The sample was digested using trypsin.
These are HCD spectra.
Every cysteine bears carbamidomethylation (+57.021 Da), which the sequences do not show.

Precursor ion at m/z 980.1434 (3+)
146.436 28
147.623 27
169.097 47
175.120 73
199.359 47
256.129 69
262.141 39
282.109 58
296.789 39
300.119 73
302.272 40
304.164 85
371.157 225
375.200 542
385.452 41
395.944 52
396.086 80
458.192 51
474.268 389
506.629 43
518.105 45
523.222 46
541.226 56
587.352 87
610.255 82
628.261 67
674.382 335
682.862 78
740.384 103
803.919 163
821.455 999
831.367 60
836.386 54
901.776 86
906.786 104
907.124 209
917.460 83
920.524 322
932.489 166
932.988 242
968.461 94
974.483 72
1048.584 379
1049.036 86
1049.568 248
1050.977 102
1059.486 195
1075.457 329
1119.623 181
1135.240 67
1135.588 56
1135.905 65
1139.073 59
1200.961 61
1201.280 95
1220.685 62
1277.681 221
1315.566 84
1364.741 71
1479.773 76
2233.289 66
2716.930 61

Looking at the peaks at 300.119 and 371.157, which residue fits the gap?
Subtraction gives 71.038, which matches the residue mass of alanine (A) (71.037).

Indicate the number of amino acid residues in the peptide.
Residues: 29.

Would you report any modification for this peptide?
No.

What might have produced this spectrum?
DSPASTSSDNLGSLQNSGTAQVFSLVAER
Posterior probability: 99%

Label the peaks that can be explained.
169.097: int PA; 175.120: y1; 256.129: int SPA; 282.109: b3-H2O; 300.119: b3; 304.164: y2; 371.157: b4; 375.200: y3; 458.192: b5; 474.268: y4; 541.226: b6-H2O; 587.352: y5; 628.261: b7-H2O; 674.382: y6; 682.862: y13(2+); 803.919: y15(2+); 821.455: y7; 920.524: y8; 932.489: y18(2+); 932.988: y18(2+) M+1; 1048.584: y9; 1075.457: b11; 1119.623: y10; 1220.685: y11; 1277.681: y12; 1315.566: b14-NH3; 1364.741: y13

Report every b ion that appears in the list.
b3, b4, b5 and b11.

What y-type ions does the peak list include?
y1, y2, y3, y4, y5, y6, y7, y8, y9, y10, y11, y12, y13, y15 and y18.